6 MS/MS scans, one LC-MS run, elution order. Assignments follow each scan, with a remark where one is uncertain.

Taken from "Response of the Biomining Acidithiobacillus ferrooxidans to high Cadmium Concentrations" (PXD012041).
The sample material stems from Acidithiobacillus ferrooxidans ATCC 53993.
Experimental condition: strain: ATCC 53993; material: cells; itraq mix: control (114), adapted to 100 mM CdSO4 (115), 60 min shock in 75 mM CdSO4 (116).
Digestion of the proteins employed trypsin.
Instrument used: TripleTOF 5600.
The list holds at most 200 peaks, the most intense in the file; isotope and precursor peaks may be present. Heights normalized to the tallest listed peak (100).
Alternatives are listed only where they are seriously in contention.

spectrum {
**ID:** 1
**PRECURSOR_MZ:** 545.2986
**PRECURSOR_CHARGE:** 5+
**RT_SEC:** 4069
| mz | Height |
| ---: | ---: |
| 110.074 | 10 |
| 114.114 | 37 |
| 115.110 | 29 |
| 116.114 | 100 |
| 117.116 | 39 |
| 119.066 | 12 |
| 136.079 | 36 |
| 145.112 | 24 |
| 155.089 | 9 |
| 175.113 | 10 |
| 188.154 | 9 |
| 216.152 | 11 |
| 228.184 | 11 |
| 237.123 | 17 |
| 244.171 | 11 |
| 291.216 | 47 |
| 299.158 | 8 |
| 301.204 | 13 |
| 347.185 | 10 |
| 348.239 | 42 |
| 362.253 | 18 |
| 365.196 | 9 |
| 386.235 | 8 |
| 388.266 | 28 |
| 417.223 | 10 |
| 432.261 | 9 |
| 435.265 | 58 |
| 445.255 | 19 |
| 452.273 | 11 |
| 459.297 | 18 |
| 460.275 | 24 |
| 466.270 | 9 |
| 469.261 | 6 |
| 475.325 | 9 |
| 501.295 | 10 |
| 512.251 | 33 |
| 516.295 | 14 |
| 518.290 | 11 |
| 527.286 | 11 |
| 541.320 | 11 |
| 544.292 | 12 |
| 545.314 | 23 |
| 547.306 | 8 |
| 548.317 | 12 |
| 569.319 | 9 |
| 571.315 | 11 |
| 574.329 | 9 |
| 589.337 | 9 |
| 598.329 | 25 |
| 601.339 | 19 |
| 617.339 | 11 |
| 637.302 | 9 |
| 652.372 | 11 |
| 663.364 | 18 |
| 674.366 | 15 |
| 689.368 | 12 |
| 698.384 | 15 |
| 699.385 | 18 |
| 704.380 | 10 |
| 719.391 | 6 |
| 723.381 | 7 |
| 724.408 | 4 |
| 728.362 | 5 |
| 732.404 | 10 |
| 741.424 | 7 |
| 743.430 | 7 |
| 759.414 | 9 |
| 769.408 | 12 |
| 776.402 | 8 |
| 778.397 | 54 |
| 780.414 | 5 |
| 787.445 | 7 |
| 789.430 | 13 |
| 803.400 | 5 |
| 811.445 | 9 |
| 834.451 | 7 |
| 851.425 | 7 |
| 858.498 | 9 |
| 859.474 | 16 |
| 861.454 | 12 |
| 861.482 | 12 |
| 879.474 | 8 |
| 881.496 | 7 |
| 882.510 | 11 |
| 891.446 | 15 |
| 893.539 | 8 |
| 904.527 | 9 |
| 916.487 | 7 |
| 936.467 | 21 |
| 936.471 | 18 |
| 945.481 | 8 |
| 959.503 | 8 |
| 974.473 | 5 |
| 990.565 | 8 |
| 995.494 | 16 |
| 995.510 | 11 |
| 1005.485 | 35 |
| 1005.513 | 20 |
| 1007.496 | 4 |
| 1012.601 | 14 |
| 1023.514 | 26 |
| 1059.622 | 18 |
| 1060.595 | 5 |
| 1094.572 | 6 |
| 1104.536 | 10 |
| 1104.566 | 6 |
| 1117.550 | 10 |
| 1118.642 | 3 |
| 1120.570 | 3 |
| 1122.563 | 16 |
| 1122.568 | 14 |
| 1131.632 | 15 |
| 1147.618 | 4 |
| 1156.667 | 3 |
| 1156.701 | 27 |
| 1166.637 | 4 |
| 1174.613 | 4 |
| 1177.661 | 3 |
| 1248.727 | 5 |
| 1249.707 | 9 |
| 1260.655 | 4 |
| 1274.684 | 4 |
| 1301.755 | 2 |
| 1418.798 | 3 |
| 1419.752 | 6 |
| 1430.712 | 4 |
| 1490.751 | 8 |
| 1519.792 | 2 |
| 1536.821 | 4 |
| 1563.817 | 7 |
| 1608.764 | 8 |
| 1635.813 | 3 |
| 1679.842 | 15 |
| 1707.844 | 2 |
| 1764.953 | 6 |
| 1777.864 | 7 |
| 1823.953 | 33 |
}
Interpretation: [iTRAQ4plex]-MK[iTRAQ4plex]DDTGSVLETTPGVGK[iTRAQ4plex]DAPK[iTRAQ4plex]
Match confidence: 0.99
Modified residues: an iTRAQ 4-plex tag on the N-terminus, an iTRAQ 4-plex tag on K2, an iTRAQ 4-plex tag on K17 and an iTRAQ 4-plex tag on K21
Formula: C106[13C]12H200N28[15N]4O38S
Precursor mass error: -5.1 ppm
Bond coverage: 12 of 20
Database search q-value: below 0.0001
Taxon: Acidithiobacillus ferrooxidans
Measured neutral mass: 2721.457 Da
Peak assignments: 116.114 [reporter], 778.397 [b4], 291.216 [y1], 117.116 [reporter], 114.114 [reporter], 1005.485 [b7-H2O], 512.251 [b7++], 115.110 [reporter], 388.266 [y2], 1156.701 [y9], 1023.514 [b7], 459.297 [y3], 663.364 [b3], 936.471 [b6], 1059.622 [y8], 1122.568 [b8], 861.454 [b5-H2O], 452.273 [y6++], 574.329 [y4], 386.235 [y9+++], 1094.572 [a8], 1104.566 [b8-H2O]

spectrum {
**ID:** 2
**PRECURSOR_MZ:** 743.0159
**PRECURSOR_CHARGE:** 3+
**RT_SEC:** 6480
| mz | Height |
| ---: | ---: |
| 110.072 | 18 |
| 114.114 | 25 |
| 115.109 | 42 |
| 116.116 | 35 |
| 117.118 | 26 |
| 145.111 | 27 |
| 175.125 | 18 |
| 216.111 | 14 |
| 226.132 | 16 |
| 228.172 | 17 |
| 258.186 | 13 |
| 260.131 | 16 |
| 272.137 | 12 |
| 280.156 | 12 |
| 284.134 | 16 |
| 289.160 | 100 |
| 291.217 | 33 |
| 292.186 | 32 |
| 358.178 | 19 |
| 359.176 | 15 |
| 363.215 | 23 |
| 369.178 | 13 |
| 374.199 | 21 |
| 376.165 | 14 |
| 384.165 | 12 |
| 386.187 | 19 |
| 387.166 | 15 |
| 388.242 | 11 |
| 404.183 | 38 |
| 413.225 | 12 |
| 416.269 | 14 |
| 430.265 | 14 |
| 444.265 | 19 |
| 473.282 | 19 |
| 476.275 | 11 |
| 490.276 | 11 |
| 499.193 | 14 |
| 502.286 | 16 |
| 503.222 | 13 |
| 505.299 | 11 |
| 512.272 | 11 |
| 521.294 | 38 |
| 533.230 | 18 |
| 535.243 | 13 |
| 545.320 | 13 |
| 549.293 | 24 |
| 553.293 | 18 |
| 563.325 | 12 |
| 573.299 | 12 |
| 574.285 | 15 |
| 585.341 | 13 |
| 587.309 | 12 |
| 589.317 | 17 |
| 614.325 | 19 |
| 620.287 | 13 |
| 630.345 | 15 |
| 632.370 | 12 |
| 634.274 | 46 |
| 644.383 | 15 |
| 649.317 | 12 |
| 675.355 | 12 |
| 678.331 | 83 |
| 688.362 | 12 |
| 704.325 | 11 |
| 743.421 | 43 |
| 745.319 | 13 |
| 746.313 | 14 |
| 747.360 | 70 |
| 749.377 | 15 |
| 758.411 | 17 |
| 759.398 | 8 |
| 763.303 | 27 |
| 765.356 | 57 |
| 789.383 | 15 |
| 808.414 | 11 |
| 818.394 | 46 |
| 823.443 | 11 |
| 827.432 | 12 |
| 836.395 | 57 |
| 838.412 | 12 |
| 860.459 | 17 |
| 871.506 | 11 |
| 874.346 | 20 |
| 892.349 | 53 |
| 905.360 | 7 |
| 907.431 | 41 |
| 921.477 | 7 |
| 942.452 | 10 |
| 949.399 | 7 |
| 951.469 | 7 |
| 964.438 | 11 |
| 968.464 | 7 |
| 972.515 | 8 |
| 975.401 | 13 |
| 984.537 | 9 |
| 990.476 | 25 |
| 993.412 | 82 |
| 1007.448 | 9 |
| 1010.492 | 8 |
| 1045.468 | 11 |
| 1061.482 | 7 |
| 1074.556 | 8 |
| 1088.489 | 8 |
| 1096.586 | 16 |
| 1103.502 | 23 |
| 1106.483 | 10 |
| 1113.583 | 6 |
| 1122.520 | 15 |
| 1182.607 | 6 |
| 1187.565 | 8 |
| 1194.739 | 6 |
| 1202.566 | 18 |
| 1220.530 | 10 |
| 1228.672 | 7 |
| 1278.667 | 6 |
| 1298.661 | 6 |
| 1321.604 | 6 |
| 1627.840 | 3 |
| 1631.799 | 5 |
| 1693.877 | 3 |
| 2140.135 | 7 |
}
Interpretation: [iTRAQ4plex]-FAWESAATNLTEETENGGR
Match confidence: 0.90
Modified residues: an iTRAQ 4-plex tag on the N-terminus
Formula: C92[13C]3H143N26[15N]O35
Precursor mass error: -2.3 ppm
Bond coverage: 8 of 18
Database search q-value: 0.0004
Taxon: Acidithiobacillus ferrooxidans
Measured neutral mass: 2226.026 Da
Peak assignments: 289.160 [y3], 678.331 [b4], 747.360 [b5-H2O], 765.356 [b5], 836.395 [b6], 818.394 [b6-H2O], 115.109 [reporter], 907.431 [b7], 521.294 [a3], 116.116 [reporter], 117.118 [reporter], 114.114 [reporter], 990.476 [b8-H2O], 549.293 [b3], 363.215 [b2], 874.346 [y8-NH3], 1122.520 [b9], 745.319 [y7-NH3], 975.401 [y9-NH3], 272.137 [y3-NH3], 1088.489 [y10-NH3]

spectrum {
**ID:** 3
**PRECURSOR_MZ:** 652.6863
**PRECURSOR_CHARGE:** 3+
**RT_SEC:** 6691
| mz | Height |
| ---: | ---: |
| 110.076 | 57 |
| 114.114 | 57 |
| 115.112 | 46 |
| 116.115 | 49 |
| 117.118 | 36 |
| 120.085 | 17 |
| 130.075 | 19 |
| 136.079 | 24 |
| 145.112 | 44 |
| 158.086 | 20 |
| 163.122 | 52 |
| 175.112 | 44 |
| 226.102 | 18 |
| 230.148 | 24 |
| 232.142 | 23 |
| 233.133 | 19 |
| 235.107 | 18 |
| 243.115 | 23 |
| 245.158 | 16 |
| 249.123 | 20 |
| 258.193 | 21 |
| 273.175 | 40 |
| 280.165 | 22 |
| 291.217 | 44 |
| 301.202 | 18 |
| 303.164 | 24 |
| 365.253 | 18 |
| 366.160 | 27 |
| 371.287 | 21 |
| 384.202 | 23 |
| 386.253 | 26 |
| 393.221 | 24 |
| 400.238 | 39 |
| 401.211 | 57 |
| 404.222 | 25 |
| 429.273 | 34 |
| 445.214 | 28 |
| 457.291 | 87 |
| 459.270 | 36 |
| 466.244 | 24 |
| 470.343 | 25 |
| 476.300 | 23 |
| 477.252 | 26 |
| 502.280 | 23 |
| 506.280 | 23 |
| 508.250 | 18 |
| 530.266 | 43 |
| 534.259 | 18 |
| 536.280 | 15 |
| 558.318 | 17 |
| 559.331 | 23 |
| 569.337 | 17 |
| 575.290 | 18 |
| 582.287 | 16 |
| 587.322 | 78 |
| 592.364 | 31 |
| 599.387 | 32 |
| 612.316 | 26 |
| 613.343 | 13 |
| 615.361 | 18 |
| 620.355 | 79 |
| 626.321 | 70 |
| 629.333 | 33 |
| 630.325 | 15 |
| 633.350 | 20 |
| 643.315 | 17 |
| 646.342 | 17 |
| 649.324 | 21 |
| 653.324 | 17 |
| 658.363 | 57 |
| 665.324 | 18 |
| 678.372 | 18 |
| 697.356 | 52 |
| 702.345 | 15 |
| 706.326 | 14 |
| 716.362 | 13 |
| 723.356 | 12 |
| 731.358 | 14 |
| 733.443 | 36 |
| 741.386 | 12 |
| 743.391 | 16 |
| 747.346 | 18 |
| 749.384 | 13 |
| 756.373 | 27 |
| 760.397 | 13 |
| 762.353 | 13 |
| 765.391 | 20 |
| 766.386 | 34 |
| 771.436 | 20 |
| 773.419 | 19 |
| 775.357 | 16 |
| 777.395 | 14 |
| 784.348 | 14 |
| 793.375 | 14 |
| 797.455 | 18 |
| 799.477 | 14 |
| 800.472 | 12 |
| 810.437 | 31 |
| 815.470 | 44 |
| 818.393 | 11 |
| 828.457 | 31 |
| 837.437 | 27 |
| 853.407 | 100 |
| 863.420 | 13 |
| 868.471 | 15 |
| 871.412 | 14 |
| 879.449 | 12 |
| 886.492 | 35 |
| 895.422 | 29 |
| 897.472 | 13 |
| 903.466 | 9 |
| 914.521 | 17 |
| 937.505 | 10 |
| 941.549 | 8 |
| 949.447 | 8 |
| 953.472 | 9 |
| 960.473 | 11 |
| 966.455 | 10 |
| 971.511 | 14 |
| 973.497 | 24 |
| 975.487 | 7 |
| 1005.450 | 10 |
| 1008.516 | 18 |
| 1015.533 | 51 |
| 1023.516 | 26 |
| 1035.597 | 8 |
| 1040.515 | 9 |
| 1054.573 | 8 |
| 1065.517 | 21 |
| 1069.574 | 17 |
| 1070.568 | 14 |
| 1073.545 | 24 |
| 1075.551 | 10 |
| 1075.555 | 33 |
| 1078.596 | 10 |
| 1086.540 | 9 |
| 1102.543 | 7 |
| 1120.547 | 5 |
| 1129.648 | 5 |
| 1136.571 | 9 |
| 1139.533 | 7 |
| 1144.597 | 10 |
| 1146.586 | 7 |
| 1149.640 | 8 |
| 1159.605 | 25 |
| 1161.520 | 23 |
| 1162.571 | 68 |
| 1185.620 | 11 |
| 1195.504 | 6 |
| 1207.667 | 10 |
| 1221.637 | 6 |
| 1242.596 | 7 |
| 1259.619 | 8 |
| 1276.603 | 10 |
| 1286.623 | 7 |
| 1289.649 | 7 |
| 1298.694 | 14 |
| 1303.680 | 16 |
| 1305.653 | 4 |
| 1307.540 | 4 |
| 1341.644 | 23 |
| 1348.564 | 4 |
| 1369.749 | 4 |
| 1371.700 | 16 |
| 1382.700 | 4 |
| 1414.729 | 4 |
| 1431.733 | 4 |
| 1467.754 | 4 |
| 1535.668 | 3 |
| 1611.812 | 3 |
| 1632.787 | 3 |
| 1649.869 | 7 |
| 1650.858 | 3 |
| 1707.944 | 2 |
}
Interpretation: [iTRAQ4plex]-LLVETDAPYLAPEPQR
Match confidence: 0.90
Modified residues: an iTRAQ 4-plex tag on the N-terminus
Formula: C86[13C]3H142N21[15N]O27
Precursor mass error: -5.9 ppm
Bond coverage: 11 of 15
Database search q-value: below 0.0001
Taxon: Acidithiobacillus ferrooxidans
Measured neutral mass: 1955.037 Da
Peak assignments: 626.321 [y5], 114.114 [reporter], 697.356 [y6], 116.115 [reporter], 115.112 [reporter], 815.470 [b6], 400.238 [y3], 117.118 [reporter], 886.492 [b7], 599.387 [b4], 810.437 [y7], 470.343 [b3], 973.497 [y8], 258.193 [b1], 797.455 [b6-H2O], 868.471 [b7-H2O], 793.375 [y14++], 1146.586 [b9]

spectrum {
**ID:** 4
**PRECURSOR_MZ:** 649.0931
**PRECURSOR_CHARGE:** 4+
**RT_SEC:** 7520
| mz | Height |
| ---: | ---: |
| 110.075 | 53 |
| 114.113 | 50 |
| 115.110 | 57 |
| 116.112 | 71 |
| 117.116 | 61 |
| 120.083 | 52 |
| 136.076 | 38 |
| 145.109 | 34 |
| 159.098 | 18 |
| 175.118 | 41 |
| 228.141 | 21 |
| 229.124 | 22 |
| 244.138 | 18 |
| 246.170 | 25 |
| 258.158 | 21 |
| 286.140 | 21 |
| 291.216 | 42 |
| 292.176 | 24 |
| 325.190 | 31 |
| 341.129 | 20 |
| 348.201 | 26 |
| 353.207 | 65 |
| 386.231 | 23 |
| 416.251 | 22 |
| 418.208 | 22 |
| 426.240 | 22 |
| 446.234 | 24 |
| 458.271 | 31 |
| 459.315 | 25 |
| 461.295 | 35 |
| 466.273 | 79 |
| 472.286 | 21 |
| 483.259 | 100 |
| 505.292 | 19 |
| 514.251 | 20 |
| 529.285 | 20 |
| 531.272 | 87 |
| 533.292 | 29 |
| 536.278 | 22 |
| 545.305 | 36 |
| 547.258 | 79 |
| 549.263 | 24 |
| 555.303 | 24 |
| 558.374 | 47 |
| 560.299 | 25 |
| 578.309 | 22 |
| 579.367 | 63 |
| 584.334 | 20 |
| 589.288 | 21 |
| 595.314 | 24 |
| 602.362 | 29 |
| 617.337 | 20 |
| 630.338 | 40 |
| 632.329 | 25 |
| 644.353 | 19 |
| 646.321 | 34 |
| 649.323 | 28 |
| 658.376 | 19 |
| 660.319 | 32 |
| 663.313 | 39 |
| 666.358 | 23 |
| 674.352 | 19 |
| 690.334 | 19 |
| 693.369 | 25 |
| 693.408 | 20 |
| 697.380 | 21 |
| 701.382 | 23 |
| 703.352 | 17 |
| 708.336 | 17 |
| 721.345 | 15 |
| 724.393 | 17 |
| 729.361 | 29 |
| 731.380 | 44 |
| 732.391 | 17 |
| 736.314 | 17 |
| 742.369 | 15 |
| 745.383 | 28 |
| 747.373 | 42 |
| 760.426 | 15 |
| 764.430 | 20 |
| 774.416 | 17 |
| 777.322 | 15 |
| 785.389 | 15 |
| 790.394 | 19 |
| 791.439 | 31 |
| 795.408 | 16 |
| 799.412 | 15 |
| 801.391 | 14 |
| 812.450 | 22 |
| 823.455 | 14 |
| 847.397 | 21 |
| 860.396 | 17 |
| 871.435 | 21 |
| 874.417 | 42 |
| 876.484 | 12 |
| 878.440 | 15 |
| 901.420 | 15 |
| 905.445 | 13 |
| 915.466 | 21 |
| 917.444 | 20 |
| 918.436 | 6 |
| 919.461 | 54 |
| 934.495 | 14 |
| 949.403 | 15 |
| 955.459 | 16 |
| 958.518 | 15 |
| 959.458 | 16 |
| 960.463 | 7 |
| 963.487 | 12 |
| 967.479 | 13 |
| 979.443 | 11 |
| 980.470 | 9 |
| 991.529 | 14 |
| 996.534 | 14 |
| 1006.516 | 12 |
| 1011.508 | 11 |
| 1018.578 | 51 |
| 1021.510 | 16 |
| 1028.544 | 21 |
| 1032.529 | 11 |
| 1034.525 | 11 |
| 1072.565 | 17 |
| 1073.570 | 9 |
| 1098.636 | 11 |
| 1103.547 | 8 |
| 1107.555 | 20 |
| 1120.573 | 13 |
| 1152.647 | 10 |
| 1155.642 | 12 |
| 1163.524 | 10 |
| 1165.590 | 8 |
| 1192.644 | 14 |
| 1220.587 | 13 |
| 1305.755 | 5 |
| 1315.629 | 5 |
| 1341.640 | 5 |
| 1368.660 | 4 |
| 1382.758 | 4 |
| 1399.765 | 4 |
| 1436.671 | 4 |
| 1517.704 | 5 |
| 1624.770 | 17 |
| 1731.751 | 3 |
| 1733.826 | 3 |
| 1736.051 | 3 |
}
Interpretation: [iTRAQ4plex]-AHILPDQVHM[Oxidation]LNVSFTVPQMR
Match confidence: 0.65
Competing matches: [iTRAQ4plex]-AHILPDQVHMLNVSFTVPQM[Oxidation]R - 0.35
The site of the modification is ambiguous.
Taxon: Acidithiobacillus ferrooxidans
Measured neutral mass: 2592.343 Da
Peak assignments (first sequence): 531.272 [y4], 116.112 [reporter], 353.207 [b2], 579.367 [b4], 117.116 [reporter], 115.110 [reporter], 120.083 [immonium F], 1018.578 [b8], 114.113 [reporter], 731.380 [y6], 175.118 [y1], 630.338 [y5], 145.109 [tag ion], 791.439 [b6], 578.309 [b9++], 514.251 [y4-NH3], 959.458 [y16++], 878.440 [y7], 1155.642 [b9]

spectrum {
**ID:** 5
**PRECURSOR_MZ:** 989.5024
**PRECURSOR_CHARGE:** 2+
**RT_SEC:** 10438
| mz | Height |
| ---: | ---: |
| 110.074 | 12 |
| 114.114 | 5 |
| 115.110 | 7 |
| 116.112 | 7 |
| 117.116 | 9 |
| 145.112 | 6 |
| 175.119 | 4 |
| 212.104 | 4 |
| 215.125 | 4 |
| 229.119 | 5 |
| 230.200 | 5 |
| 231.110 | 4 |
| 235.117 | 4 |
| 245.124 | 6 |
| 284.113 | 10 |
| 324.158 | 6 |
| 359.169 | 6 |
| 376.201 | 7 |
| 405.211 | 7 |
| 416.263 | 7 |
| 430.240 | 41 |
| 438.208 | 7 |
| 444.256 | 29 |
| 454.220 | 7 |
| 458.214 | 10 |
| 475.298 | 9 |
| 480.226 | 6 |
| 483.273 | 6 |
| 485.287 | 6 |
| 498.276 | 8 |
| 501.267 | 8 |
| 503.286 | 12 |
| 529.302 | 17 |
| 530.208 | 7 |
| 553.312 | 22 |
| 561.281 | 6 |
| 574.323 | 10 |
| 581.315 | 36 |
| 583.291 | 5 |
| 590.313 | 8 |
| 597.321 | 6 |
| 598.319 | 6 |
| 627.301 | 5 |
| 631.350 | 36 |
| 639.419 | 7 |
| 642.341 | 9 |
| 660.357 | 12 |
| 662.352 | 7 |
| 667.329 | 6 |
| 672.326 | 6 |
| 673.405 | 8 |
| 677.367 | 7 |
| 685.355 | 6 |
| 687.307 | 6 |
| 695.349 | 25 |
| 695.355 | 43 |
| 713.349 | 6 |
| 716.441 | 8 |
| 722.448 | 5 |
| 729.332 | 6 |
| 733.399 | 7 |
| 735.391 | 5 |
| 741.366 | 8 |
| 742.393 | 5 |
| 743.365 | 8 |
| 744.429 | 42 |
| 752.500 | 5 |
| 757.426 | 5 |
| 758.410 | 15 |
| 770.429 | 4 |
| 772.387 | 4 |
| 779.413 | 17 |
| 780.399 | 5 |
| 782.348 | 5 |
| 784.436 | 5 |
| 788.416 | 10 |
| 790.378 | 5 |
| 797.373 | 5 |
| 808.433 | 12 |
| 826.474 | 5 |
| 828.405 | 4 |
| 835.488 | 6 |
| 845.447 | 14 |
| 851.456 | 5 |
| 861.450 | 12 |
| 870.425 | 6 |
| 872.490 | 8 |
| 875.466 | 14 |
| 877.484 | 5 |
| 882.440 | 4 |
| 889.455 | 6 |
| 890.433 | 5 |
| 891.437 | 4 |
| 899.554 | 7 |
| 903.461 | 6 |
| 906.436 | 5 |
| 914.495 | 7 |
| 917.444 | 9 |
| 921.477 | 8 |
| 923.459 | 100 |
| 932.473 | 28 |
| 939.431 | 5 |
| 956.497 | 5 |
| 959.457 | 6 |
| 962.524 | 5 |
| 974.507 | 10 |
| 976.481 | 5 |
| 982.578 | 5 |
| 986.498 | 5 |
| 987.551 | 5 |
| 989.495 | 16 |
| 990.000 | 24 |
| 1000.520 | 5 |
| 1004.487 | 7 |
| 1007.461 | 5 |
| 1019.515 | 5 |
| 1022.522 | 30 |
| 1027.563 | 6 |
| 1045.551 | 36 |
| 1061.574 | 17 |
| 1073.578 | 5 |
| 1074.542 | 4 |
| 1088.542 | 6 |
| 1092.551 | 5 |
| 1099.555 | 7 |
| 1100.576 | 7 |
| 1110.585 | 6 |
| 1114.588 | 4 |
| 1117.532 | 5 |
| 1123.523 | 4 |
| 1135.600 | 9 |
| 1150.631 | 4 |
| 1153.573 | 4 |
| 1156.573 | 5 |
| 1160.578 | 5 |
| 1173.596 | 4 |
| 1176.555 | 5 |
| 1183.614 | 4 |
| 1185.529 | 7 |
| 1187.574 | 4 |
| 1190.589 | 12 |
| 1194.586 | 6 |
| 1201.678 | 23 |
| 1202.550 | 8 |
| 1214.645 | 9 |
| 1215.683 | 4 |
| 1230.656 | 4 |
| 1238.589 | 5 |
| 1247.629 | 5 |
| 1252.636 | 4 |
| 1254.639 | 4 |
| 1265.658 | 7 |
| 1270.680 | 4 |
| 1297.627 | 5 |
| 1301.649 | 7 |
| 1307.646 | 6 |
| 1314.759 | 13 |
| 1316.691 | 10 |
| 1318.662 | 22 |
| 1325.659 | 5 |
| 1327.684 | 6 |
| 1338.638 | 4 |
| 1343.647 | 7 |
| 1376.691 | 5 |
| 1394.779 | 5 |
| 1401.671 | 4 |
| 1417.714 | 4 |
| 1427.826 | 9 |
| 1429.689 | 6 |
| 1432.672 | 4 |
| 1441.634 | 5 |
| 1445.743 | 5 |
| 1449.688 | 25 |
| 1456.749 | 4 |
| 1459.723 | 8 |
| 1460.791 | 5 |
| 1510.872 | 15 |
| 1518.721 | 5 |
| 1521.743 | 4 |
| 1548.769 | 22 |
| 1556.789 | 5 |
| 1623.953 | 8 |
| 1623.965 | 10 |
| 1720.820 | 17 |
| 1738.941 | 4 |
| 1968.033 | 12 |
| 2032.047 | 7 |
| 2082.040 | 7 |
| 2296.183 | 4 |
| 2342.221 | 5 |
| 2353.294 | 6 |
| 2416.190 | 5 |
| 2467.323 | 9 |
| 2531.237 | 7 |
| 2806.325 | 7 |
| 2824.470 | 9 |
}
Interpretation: [iTRAQ4plex]-LGDVMQESIQAAMSVVR
Match confidence: 0.99
Modified residues: an iTRAQ 4-plex tag on the N-terminus
Formula: C80[13C]3H144N23[15N]O27S2
Precursor mass error: -12.3 ppm
Bond coverage: 12 of 16
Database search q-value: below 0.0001
Taxon: Acidithiobacillus ferrooxidans
Measured neutral mass: 1976.990 Da
Peak assignments: 430.240 [b3], 1449.688 [y13], 1548.769 [y14], 1318.662 [y12], 1061.574 [y10], 1720.820 [y16], 529.302 [b4], 660.357 [b5], 1190.589 [y11], 861.450 [y8], 788.416 [b6], 917.444 [b7], 642.341 [b5-H2O], 117.116 [reporter], 1301.649 [y12-NH3], 1099.555 [b9-H2O], 662.352 [y6], 116.112 [reporter], 733.399 [y7], 115.110 [reporter], 1004.487 [b8], 889.455 [a7], 976.481 [a8], 114.114 [reporter], 1518.721 [b13], 230.200 [a1], 1173.596 [y11-NH3], 1432.672 [y13-NH3], 175.119 [y1]

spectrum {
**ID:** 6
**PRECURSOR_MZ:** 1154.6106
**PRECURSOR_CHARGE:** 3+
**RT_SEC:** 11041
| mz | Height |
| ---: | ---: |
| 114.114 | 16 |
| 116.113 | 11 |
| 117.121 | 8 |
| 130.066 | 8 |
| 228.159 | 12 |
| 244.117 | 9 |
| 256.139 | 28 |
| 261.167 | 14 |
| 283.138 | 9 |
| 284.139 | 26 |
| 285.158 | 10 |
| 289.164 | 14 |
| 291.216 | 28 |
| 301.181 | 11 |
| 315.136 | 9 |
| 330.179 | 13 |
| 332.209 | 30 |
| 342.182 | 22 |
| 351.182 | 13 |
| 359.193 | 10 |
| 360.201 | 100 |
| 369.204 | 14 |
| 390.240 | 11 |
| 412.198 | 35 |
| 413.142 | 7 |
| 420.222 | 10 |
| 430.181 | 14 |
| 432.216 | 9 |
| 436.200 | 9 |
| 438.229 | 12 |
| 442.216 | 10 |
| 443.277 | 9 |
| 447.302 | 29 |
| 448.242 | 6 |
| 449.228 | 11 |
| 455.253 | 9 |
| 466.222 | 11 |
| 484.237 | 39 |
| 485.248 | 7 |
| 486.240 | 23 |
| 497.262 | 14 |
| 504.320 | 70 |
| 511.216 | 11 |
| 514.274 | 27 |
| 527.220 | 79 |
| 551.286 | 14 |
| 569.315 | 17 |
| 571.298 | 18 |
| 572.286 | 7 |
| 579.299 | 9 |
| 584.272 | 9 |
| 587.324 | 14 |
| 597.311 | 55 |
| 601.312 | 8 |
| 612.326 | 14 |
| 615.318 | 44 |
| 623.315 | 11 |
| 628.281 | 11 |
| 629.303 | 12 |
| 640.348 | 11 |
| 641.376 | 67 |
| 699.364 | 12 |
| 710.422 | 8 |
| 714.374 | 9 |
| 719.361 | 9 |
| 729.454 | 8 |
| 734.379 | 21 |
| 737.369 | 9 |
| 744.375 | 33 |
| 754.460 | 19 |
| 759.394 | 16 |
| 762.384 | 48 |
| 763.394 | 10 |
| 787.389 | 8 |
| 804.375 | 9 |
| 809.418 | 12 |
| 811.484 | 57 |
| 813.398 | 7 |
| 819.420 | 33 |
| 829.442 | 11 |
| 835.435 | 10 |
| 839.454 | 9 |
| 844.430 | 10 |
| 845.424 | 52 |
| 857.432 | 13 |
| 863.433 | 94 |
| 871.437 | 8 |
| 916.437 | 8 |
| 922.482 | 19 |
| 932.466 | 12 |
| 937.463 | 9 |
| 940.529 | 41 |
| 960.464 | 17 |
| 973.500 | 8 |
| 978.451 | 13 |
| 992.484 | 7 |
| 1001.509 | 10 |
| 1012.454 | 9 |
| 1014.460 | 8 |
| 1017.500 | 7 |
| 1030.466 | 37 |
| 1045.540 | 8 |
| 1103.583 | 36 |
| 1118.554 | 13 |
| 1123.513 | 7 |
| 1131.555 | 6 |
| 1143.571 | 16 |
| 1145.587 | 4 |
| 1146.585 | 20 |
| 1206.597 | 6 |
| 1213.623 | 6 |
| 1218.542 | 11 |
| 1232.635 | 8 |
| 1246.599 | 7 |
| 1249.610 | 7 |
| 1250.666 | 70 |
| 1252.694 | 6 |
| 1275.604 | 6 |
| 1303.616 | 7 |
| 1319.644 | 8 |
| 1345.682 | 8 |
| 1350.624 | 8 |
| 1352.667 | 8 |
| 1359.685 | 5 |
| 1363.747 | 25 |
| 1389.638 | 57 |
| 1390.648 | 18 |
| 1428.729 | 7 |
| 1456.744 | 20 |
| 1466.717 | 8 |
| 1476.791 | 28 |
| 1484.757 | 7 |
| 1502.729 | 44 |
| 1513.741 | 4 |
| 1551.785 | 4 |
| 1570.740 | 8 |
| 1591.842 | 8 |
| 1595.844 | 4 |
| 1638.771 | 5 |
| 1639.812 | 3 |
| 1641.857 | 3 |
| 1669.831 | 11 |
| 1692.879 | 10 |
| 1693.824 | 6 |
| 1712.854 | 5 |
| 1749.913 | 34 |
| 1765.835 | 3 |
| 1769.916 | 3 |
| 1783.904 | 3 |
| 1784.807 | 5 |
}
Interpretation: [iTRAQ4plex]-GSAPGTFTPWQDIPLGTDLLFYEGLHGGVK[iTRAQ4plex]
Match confidence: 0.99
Modified residues: an iTRAQ 4-plex tag on the N-terminus and an iTRAQ 4-plex tag on K30
Formula: C156[13C]6H241N37[15N]2O45
Precursor mass error: +5.5 ppm
Bond coverage: 22 of 29
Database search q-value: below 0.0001
Taxon: Acidithiobacillus ferrooxidans
Measured neutral mass: 3460.810 Da
Peak assignments: 360.201 [b3], 863.433 [b8], 527.220 [int PWQD], 504.320 [y4], 1250.666 [y10], 641.376 [y5], 811.484 [y7], 1389.638 [b12], 597.311 [b6-H2O], 845.424 [b8-H2O], 762.384 [b7], 615.318 [b6], 1502.729 [b13], 940.529 [y8], 484.237 [int PLGTD], 1103.583 [y9], 412.198 [int PWQ], 1749.913 [y15], 744.375 [b7-H2O], 332.209 [a3], 447.302 [y3], 291.216 [y1], 514.274 [b5], 284.139 [int PW], 1363.747 [y11], 342.182 [b3-H2O], 1146.585 [b10], 754.460 [y6], 1390.648 [b12 isotope], 114.114 [reporter], 261.167 [a2], 289.164 [b2], 587.324 [a6], 116.113 [reporter], 835.435 [a8], 1692.879 [y14], 117.121 [reporter], 1591.842 [y13], 1232.635 [y10-H2O], 1712.854 [b15], 1551.785 [y27++], 1769.916 [b16]